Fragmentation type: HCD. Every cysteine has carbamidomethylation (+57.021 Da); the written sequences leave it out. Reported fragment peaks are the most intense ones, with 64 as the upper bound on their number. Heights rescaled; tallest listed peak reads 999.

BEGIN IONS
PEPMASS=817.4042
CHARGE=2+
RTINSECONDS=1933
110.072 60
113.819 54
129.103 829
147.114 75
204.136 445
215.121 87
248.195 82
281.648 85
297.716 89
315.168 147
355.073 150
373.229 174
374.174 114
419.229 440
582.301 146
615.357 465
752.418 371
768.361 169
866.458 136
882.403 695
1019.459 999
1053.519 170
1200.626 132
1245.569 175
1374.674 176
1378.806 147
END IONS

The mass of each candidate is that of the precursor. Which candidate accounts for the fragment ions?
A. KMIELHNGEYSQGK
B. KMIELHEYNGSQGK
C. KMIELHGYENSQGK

A
Totals of matched b and y ions: 11 for A, 9 for B and 9 for C.

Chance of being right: 0.99
Identified fragments:
y1	147.114
y2	204.136
y4	419.229
y7	768.361
y8	882.403
y9	1019.459
y12	1374.674
b3	373.229
b5	615.357
b6	752.418
b7	866.458
y1-H2O	129.103
y3-NH3	315.168
int. MIE	374.174
Imm-H	110.072